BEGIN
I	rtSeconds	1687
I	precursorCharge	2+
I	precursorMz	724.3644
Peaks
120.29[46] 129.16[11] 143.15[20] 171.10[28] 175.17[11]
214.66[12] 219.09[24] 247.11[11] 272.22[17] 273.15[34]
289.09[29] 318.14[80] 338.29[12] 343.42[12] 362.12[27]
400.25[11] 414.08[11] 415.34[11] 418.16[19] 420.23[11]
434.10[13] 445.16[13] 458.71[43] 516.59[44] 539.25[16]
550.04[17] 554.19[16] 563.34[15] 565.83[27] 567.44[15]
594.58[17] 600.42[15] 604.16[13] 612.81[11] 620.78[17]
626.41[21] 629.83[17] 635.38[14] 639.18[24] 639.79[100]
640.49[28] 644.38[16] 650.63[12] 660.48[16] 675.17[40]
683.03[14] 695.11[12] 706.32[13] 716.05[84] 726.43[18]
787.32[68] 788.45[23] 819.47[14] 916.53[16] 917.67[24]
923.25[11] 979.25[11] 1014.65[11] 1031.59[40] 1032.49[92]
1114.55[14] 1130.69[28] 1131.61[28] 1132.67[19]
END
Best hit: VAFVDESGPKENR
ID confidence: near certain, 99%
Mods: none
Chemical formula: C62H98N18O22
Monoisotopic mass: 1446.7103 Da
Matched intensity: 43%
From protein: Tol-Pal system protein TolB (tolB, A0AAX3WHL1)
Residues: 176-188
Fragment assignments: 639.79 is y11++; 318.14 is b3; 787.32 is y7; 120.29 is immonium F; 516.59 is y9++; 458.71 is y8++; 675.17 is y12++; 1031.59 is y9; 289.09 is y2; 171.10 is b2; 1130.69 is y10; 565.83 is y10++; 788.45 is y7 isotope; 143.15 is a2; 418.16 is y3; 916.53 is y8; 175.17 is y1; 400.25 is y3-H2O or b4-NH3

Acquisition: The sample comes from Methylorubrum extorquens PA1. The sample: strain: PA1; material: bacterial cells. The protease used was trypsin. Peptides were fragmented with HCD and the spectra were recorded on Orbitrap Fusion. Fragment m/z values are accurate only to about 0.5.